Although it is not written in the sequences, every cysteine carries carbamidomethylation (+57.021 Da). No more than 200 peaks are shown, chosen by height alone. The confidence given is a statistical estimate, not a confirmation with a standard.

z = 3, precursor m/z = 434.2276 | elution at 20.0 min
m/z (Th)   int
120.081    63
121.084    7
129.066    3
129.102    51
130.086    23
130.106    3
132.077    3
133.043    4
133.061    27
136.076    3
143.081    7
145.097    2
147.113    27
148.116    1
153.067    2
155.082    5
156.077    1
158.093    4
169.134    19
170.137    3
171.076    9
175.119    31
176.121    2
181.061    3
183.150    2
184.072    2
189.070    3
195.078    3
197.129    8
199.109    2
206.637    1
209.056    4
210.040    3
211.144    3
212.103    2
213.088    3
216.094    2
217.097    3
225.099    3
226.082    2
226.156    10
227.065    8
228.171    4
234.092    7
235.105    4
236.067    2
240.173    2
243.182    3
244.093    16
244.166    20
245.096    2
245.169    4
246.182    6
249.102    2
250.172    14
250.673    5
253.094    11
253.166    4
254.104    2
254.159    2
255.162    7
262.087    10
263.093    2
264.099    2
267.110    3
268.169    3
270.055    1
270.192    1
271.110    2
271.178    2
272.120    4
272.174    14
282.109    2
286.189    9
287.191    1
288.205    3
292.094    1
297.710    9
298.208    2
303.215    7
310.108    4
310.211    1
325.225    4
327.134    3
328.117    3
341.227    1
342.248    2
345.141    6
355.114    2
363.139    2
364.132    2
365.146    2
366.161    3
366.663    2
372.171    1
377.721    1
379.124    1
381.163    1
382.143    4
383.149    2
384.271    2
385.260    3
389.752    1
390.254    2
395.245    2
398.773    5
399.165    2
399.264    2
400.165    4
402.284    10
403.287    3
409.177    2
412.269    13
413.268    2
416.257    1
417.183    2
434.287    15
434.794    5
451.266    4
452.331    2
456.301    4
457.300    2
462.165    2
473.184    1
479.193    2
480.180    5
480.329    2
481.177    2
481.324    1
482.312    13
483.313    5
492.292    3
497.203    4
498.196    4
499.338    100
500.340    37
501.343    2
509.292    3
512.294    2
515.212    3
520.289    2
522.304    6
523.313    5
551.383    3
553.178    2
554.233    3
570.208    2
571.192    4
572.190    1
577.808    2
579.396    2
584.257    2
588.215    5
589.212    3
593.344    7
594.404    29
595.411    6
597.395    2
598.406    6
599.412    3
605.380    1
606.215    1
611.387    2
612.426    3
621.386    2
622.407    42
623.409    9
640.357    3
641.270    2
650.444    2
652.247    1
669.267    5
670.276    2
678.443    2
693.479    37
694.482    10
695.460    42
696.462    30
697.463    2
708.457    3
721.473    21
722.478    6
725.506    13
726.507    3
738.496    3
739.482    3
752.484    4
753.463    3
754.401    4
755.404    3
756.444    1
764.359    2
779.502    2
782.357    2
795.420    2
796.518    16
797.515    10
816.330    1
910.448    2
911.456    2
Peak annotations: 175.119 y(1); 303.215 y(2); 402.284 y(3); 499.338 y(4); 250.172 y(4)^2; 598.406 y(5); 695.460 y(6); 244.093 b(2); 345.141 b(3); 606.215 b(5); 158.093 y(1)-NH3; 286.189 y(2)-NH3; 384.271 y(3)-H2O; 385.260 y(3)-NH3; 481.324 y(4)-H2O; 482.312 y(4)-NH3; 389.752 y(7)-H2O^2; 520.289 y(9)-H2O^2; 226.082 b(2)-H2O; 227.065 b(2)-NH3; 327.134 b(3)-H2O; 328.117 b(3)-NH3; 588.215 b(5)-H2O; 325.225 internal PVK; 133.043 immonium C(cam); 176.121 y(1) isotope; 245.096 b(2) isotope; 250.673 y(4)^2 isotope; 287.191 y(2)-NH3 isotope; 403.287 y(3) isotope; 483.313 y(4)-NH3 isotope; 500.340 y(4) isotope; 501.343 y(4) 2nd isotope; 599.412 y(5) isotope; 696.462 y(6) isotope; 697.463 y(6) 2nd isotope
Top candidate: DQTCTPVPVKR (prob. 99%)
Matched intensity: 30% | Backbone bonds with an ion: 8 of 10 | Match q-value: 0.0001 | Order not shown by the fragments: D1-Q2, C4-T5

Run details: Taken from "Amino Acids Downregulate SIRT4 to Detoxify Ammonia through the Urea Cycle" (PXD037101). Sample from Mus musculus. Conditions of this sample: material: liver; extract: carbamyl-lysine peptide immunoenrichment. The proteins were cleaved with trypsin. Instrument = Orbitrap Fusion Lumos; fragmentation = HCD.